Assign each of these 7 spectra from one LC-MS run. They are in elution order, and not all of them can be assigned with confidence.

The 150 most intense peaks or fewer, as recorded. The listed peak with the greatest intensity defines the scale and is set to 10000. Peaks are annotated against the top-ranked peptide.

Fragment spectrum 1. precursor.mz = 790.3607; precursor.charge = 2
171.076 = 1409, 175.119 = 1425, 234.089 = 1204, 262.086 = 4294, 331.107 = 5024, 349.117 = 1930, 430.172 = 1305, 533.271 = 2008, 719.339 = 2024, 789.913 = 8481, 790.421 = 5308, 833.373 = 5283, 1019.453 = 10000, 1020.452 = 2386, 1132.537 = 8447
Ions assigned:
| m/z | ion |
|---|---|
| 175.119 | y1 |
| 533.271 | y5 |
| 719.339 | y7 |
| 833.373 | y8 |
| 1019.453 | y9 |
| 1132.537 | y10 |
| 262.086 | b2 |
| 349.117 | b3 |
| 331.107 | b3-H2O |
| 430.172 | b4-H2O |
| 234.089 | a2 |
| 1020.452 | y9 iso1 |
Rank 1: C(+57.02)TSVLWNGEAGETR [99%]
Modified residues: carbamidomethylation on C1 | Precursor mass error: -1.8 ppm | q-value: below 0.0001 | Protein's organism: Caulobacter vibrioides

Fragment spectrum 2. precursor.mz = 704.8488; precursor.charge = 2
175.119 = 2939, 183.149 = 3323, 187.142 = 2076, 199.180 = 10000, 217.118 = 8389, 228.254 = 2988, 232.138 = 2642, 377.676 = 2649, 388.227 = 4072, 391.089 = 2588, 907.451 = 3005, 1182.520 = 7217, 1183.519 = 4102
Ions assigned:
| m/z | ion |
|---|---|
| 175.119 | y1 |
| 232.138 | y2 |
| 388.227 | y4 |
| 907.451 | y8 |
| 1182.520 | y10 |
| 199.180 | a2 |
| 391.089 | internal DC(+57.02)D |
| 1183.519 | y10 iso1 |
Rank 1: LLDC(+57.02)DYQLGVGR [90%]
Modified residues: carbamidomethylation on C4 | Precursor mass error: +1.0 ppm | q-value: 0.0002 | Protein's organism: Caulobacter vibrioides

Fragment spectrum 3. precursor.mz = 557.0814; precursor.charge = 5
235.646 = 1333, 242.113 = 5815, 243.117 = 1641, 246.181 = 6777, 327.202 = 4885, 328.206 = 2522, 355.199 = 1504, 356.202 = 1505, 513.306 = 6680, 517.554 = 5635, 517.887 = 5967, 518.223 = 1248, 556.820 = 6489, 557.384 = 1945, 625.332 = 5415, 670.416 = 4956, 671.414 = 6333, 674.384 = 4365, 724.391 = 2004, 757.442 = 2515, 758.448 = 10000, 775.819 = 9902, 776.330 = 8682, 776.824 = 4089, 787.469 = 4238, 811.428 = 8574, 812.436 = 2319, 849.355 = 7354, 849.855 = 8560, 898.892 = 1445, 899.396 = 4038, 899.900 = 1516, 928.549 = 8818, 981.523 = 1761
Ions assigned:
| m/z | ion |
|---|---|
| 246.181 | y2 |
| 674.384 | y6 |
| 787.469 | y7 |
| 775.819 | b13++ |
| 517.554 | b13+++ |
| 849.355 | b14++ |
| 898.892 | b15++ |
| 327.202 | internal VIN |
| 517.887 | b13+++ iso1 |
| 518.223 | b13+++ iso2 |
| 849.855 | b14++ iso1 |
Rank 1: HRPDYTPHVDC(+57.02)GDFVVVINADKVK [90%]
Modified residues: carbamidomethylation on C11 | Precursor mass error: +0.1 ppm | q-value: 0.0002 | Protein's organism: Caulobacter vibrioides

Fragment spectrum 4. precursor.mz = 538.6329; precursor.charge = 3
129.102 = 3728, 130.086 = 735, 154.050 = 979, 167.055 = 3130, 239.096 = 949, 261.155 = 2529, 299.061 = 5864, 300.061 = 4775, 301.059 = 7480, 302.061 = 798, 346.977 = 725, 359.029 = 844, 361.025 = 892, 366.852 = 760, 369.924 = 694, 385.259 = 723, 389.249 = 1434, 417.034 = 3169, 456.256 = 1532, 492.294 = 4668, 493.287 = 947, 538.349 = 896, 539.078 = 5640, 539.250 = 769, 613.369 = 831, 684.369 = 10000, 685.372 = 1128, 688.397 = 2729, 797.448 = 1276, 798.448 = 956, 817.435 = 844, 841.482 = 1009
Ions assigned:
| m/z | ion |
|---|---|
| 261.155 | y3 |
| 389.249 | y4 |
| 688.397 | y7 |
| 817.435 | y8 |
| 456.256 | b4 |
| 684.369 | b6 |
| 797.448 | b7 |
| 129.102 | y1-H2O |
| 130.086 | y1-NH3 |
| 685.372 | b6 iso1 |
| 798.448 | b7 iso1 |
Rank 1: ARLDIDLEDAIKGGK [90%]
Modified residues: none | Precursor mass error: -1.0 ppm | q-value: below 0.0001 | Protein's organism: Caulobacter vibrioides

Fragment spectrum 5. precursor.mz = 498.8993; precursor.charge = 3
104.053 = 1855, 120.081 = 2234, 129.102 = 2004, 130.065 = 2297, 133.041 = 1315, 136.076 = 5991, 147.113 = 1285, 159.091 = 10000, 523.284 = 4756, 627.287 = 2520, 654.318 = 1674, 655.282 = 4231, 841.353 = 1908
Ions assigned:
| m/z | ion |
|---|---|
| 147.113 | y1 |
| 523.284 | y5 |
| 654.318 | y6 |
| 655.282 | b5 |
| 841.353 | b6 |
| 129.102 | y1-H2O |
| 627.287 | a5 |
| 104.053 | imm(M) |
| 120.081 | imm(F) |
| 136.076 | imm(Y) |
| 159.091 | imm(W) |
Rank 1: GRDYYWMGFTAK [90%]
Modified residues: none | Precursor mass error: -0.1 ppm | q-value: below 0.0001 | Protein's organism: Caulobacter vibrioides

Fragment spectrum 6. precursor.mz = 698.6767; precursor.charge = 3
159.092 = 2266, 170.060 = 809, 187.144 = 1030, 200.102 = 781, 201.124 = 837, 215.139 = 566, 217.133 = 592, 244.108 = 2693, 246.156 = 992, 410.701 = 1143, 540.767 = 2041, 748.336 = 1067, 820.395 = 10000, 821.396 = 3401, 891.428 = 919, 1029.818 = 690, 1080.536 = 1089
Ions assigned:
| m/z | ion |
|---|---|
| 246.156 | y2 |
| 820.395 | y7 |
| 410.701 | y7++ |
| 891.428 | y8 |
| 244.108 | b2 |
| 748.336 | y13-NH3++ |
| 159.092 | imm(W) |
| 821.396 | y7 iso1 |
Rank 1: WGLPKDYPM(+15.99)VAPNYAEAR [60%]

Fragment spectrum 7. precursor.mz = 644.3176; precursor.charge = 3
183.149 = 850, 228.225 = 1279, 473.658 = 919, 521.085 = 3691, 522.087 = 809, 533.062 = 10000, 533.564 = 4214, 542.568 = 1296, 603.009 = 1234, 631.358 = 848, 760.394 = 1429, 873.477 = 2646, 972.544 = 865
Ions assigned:
| m/z | ion |
|---|---|
| 631.358 | y5 |
| 760.394 | y6 |
| 873.477 | y7 |
| 972.544 | y8 |
Rank 1: VDDASDADVAVLENQLTR [60%]

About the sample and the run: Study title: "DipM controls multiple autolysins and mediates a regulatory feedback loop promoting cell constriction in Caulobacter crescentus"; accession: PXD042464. Organism of origin: Caulobacter vibrioides. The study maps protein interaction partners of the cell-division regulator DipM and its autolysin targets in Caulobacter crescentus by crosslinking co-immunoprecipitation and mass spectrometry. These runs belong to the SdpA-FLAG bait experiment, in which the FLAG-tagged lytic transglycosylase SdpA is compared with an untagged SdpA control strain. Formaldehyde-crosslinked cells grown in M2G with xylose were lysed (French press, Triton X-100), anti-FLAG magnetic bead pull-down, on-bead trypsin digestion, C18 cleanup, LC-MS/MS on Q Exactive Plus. enzyme=trypsin. Peptides were fragmented with HCD and the spectra were recorded on Q Exactive Plus.